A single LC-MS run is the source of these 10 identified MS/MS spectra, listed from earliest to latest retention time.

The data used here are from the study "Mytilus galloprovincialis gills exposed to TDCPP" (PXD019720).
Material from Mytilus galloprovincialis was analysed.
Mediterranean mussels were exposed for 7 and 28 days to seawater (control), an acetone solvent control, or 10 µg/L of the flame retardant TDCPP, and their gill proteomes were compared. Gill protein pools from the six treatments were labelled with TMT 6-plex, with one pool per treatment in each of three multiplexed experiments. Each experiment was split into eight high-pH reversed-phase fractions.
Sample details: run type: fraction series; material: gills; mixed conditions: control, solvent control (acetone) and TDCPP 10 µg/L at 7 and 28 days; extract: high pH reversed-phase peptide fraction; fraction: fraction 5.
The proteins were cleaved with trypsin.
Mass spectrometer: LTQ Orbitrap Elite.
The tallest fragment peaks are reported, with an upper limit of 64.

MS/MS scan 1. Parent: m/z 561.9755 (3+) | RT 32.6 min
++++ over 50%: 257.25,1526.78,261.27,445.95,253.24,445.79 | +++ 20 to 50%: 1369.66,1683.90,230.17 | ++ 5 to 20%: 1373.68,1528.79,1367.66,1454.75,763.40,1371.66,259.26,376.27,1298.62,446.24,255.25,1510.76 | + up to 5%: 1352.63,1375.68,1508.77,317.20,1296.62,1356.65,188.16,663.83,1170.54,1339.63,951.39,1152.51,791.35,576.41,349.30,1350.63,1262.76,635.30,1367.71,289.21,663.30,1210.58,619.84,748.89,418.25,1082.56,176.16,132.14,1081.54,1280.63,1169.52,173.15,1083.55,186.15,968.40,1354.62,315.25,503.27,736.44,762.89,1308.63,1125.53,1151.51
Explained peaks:
* 376.27 = y(1)
* 619.84 = y(6)^2
* 1367.71 = y(7)
* 317.20 = b(1)
* 446.24 = b(2)
* 503.27 = b(3)
* 663.30 = b(4)
* 791.35 = b(5)
* 951.39 = b(6)
* 1308.63 = b(7)
* 289.21 = a(1)
* 418.25 = a(2)
* 635.30 = a(4)
* 1683.90 = prec
* 230.17 = intact tag
Best hit: [+229.1629]-SEGC[+57.0215]QC[+57.0215]K[+229.1629]K[+229.1629] (0.90)

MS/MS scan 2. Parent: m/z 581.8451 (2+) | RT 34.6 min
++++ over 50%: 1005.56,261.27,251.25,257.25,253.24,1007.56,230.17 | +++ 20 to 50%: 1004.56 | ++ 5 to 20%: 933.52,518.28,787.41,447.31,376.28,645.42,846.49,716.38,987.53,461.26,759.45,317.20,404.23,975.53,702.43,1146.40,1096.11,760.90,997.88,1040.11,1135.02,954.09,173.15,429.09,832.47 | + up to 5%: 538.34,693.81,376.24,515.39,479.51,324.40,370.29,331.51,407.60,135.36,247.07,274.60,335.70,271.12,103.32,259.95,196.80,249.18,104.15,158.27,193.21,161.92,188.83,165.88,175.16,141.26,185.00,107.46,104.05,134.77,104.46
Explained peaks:
* 376.28 = y(1)
* 447.31 = y(2)
* 645.42 = y(4)
* 702.43 = y(5)
* 759.45 = y(6)
* 846.49 = y(7)
* 317.20 = b(1)
* 404.23 = b(2)
* 461.26 = b(3)
* 518.28 = b(4)
* 716.38 = b(6)
* 787.41 = b(7)
* 376.24 = a(2)
* 230.17 = intact tag
Best hit: [+229.1629]-SSGGPTAK[+229.1629] (0.90)

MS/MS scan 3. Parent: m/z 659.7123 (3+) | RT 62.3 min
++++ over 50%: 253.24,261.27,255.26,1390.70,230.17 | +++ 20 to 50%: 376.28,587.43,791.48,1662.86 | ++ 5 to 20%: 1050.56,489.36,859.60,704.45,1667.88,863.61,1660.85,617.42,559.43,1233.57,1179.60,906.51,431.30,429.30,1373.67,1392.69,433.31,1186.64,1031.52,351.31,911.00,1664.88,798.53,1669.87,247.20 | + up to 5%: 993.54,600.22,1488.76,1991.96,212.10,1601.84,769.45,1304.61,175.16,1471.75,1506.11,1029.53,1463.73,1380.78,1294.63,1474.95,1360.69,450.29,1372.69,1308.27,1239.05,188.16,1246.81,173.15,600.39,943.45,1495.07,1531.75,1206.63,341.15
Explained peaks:
* 376.28 = y(1)
* 489.36 = y(2)
* 617.42 = y(3)
* 704.45 = y(4)
* 791.48 = y(5)
* 906.51 = y(6)
* 993.54 = y(7)
* 1050.56 = y(8)
* 1179.60 = y(9)
* 1390.70 = y(11)
* 587.43 = b(1)
* 798.53 = b(3)
* 1186.64 = b(7)
* 1488.76 = b(10)
* 1601.84 = b(11)
* 600.39 = y(3)-NH3
* 1372.69 = y(11)-H2O
* 1373.67 = y(11)-NH3
* 1471.75 = b(10)-NH3
* 559.43 = a(1)
* 341.15 = int. PNE
* 600.22 = int. PNEGSD
* 230.17 = intact tag
Best hit: [+229.1629]-K[+229.1629]PNEGSDSSQLK[+229.1629] (0.99)

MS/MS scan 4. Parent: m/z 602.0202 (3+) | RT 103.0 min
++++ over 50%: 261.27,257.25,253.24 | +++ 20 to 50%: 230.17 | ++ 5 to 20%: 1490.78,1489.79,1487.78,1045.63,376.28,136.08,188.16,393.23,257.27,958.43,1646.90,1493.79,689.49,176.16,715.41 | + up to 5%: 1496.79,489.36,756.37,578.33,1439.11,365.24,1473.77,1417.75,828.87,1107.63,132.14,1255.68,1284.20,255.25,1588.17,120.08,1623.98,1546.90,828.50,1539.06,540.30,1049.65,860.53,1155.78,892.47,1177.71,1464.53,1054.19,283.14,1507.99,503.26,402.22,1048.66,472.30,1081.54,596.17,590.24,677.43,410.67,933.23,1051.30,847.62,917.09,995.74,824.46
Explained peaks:
* 376.28 = y(1)
* 489.36 = y(2)
* 1048.66 = y(5)
* 1177.71 = y(6)
* 393.23 = b(1)
* 540.30 = b(2)
* 756.37 = b(4)
* 958.43 = b(6)
* 365.24 = a(1)
* 120.08 = immonium F
* 136.08 = immonium Y
* 230.17 = intact tag
Best hit: [+229.1629]-YFSESDK[+229.1629]LK[+229.1629] (0.90)

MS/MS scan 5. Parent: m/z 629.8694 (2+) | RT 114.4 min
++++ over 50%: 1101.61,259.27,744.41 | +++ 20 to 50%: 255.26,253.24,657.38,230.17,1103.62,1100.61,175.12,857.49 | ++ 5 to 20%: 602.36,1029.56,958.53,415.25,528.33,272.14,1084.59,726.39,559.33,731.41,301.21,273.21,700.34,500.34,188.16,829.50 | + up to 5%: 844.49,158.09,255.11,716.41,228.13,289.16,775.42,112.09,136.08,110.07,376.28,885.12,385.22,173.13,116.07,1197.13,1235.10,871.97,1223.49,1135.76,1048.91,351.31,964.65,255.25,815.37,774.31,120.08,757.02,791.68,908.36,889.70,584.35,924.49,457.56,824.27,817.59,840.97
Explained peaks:
* 175.12 = y(1)
* 289.16 = y(2)
* 602.36 = y(5)
* 731.41 = y(6)
* 844.49 = y(7)
* 958.53 = y(8)
* 301.21 = b(1)
* 415.25 = b(2)
* 528.33 = b(3)
* 657.38 = b(4)
* 744.41 = b(5)
* 857.49 = b(6)
* 158.09 = y(1)-NH3
* 272.14 = y(2)-NH3
* 385.22 = y(3)-NH3
* 584.35 = y(5)-H2O
* 726.39 = b(5)-H2O
* 273.21 = a(1)
* 500.34 = a(3)
* 716.41 = a(5)
* 829.50 = a(6)
* 112.09 = immonium R-NH3
* 230.17 = intact tag
Best hit: [+229.1629]-ANIESIINR (0.99)

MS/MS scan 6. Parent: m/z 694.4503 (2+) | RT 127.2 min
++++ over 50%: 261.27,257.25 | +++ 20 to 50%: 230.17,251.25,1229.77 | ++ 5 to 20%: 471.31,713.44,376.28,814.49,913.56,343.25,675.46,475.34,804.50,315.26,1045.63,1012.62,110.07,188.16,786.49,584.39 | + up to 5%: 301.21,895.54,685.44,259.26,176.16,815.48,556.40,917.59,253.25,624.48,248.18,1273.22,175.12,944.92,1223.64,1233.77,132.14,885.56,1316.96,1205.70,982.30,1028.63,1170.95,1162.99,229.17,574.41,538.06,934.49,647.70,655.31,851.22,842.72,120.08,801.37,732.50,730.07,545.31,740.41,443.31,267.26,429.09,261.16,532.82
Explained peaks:
* 376.28 = y(1)
* 475.34 = y(2)
* 574.41 = y(3)
* 675.46 = y(4)
* 804.50 = y(5)
* 917.59 = y(6)
* 1045.63 = y(7)
* 343.25 = b(1)
* 471.31 = b(2)
* 584.39 = b(3)
* 713.44 = b(4)
* 814.49 = b(5)
* 913.56 = b(6)
* 1012.62 = b(7)
* 786.49 = y(5)-H2O
* 895.54 = b(6)-H2O
* 315.26 = a(1)
* 443.31 = a(2)
* 556.40 = a(3)
* 885.56 = a(6)
* 685.44 = prec-H2O^2
* 230.17 = intact tag
Best hit: [+229.1629]-LQIETVVK[+229.1629] (0.99)

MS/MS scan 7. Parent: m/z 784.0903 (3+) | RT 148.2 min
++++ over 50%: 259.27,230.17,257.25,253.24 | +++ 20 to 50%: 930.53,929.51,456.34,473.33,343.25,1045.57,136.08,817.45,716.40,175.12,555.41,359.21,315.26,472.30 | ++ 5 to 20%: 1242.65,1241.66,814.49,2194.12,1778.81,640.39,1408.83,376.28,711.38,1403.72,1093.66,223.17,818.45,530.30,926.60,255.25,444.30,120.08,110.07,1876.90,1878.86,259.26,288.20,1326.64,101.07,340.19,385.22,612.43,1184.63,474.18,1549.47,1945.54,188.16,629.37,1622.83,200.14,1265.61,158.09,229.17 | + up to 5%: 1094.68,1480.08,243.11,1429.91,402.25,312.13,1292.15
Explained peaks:
* 175.12 = y(1)
* 288.20 = y(2)
* 402.25 = y(3)
* 530.30 = y(4)
* 629.37 = y(5)
* 716.40 = y(6)
* 817.45 = y(7)
* 930.53 = y(8)
* 1045.57 = y(9)
* 711.38 = y(12)^2
* 343.25 = b(1)
* 456.34 = b(2)
* 555.41 = b(3)
* 612.43 = b(4)
* 814.49 = b(6)
* 929.51 = b(7)
* 158.09 = y(1)-NH3
* 385.22 = y(3)-NH3
* 1184.63 = y(10)-NH3
* 1241.66 = y(11)-NH3
* 1876.90 = y(17)-H2O
* 315.26 = a(1)
* 243.11 = int. QN
* 101.07 = immonium Q
* 136.08 = immonium Y
* 230.17 = intact tag
* 1242.65 = y(11)-NH3 13C
Best hit: [+229.1629]-LLVGSDDYGRDLTSVQNLR (0.99)

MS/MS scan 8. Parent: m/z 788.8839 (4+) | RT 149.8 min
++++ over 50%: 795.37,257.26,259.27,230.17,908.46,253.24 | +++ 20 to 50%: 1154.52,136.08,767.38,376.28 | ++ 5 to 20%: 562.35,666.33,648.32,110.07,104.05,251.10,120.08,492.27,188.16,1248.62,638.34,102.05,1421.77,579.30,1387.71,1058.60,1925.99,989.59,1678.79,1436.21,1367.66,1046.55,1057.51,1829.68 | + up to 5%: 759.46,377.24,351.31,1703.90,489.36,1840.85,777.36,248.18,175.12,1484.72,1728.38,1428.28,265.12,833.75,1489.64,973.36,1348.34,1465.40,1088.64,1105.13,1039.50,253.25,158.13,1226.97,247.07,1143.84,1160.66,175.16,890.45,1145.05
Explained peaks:
* 376.28 = y(1)
* 562.35 = y(2)
* 1057.51 = y(12)^2
* 377.24 = b(1)
* 492.27 = b(2)
* 579.30 = b(3)
* 666.33 = b(4)
* 795.37 = b(5)
* 908.46 = b(6)
* 1039.50 = b(7)
* 1154.52 = b(8)
* 648.32 = b(4)-H2O
* 777.36 = b(5)-H2O
* 890.45 = b(6)-H2O
* 638.34 = a(4)
* 767.38 = a(5)
* 247.07 = int. MD
* 102.05 = immonium E
* 104.05 = immonium M
* 110.07 = immonium H
* 120.08 = immonium F
* 136.08 = immonium Y
* 230.17 = intact tag
Best hit: [+229.1629]-FDSSELMDYEYDEENHK[+229.1629]WK[+229.1629] (0.99)

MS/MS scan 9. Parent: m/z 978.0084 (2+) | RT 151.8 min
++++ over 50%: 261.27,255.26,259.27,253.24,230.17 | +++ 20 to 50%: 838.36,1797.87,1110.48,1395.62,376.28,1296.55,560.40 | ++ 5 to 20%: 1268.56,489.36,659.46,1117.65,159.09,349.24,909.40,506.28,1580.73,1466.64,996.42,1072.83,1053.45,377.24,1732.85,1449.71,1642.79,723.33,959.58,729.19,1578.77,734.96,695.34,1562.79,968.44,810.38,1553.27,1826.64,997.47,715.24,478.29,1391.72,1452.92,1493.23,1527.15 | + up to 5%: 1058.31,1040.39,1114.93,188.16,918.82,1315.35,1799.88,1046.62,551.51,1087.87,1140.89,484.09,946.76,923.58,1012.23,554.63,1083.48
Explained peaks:
* 376.28 = y(1)
* 489.36 = y(2)
* 560.40 = y(3)
* 659.46 = y(4)
* 959.58 = y(7)
* 1046.62 = y(8)
* 1117.65 = y(9)
* 1449.71 = y(12)
* 1578.77 = y(13)
* 377.24 = b(1)
* 506.28 = b(2)
* 723.33 = b(4)
* 838.36 = b(5)
* 909.40 = b(6)
* 996.42 = b(7)
* 1053.45 = b(8)
* 1110.48 = b(9)
* 1296.55 = b(10)
* 1395.62 = b(11)
* 1466.64 = b(12)
* 349.24 = a(1)
* 478.29 = a(2)
* 695.34 = a(4)
* 968.44 = a(7)
* 1268.56 = a(10)
* 159.09 = immonium W
* 230.17 = intact tag
Best hit: [+229.1629]-FEGC[+57.0215]DASGGWVAIK[+229.1629] (0.99)

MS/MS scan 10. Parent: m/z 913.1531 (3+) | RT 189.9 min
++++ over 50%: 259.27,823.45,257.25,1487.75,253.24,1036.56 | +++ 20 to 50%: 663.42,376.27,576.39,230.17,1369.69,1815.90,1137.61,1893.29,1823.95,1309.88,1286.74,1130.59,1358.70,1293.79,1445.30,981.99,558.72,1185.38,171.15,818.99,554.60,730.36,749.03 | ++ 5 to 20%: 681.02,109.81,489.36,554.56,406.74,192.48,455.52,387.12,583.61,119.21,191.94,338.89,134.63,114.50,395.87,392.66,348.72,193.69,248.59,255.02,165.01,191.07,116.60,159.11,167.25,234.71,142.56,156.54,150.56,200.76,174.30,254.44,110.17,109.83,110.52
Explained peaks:
* 376.27 = y(1)
* 489.36 = y(2)
* 576.39 = y(3)
* 663.42 = y(4)
* 823.45 = y(5)
* 1036.56 = y(7)
* 1137.61 = y(8)
* 730.36 = b(4)
* 1130.59 = b(8)
* 1358.70 = b(10)
* 1487.75 = b(11)
* 230.17 = intact tag
Best hit: [+229.1629]-DRNDILSSVEELTNVC[+57.0215]SSLK[+229.1629] (0.99)